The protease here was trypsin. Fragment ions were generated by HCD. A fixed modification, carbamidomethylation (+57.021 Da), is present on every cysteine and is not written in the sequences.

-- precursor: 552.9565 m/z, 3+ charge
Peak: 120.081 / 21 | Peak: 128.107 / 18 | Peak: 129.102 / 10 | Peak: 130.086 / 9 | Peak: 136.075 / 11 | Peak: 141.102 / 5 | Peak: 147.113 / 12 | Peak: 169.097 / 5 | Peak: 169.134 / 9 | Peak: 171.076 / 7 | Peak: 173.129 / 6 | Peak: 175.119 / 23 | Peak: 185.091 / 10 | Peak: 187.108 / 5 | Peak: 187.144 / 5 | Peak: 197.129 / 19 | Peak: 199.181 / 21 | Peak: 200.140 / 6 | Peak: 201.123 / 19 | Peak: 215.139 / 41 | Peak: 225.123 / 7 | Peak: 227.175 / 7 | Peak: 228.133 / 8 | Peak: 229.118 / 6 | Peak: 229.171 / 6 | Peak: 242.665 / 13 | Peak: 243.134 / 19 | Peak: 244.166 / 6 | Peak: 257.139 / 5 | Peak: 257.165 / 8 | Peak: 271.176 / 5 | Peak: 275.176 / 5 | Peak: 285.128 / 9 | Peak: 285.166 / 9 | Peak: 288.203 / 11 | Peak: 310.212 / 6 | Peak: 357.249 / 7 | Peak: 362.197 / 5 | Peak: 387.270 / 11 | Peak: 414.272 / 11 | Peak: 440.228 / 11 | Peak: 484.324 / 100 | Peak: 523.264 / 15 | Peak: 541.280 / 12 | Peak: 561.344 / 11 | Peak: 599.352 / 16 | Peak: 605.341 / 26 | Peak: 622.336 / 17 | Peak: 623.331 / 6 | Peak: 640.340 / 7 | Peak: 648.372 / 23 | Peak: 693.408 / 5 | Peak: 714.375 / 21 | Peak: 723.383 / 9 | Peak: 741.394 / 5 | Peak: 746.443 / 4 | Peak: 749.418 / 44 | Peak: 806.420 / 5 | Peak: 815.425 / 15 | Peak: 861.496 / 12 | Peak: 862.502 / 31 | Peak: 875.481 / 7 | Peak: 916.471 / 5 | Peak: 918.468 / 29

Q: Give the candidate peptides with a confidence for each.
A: {"[+42.0106]-IFHTVTTTDDPVIR": "99%"}

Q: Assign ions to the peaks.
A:
120.08 → immonium F
128.11 → a1+
175.12 → y1+
242.67 → y4++
271.18 → y2-NH3+
275.18 → a2+
288.20 → y2+
310.21 → int PVI
362.20 → b6-H2O++
387.27 → y3+
440.23 → b3+
484.32 → y4+
523.26 → b4-H2O+
541.28 → b4+
599.35 → y5+
622.34 → b5-H2O+
640.34 → b5+
714.38 → y6+
723.38 → b6-H2O+
741.39 → b6+
815.43 → y7+
916.47 → y8+

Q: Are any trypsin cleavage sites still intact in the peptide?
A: No missed sites.

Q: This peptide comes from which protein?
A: Eukaryotic translation initiation factor 3 subunit D (EIF3D, O15371), residues 223 to 236.

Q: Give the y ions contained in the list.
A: y1, y2, y3, y4, y5, y6, y7 and y8.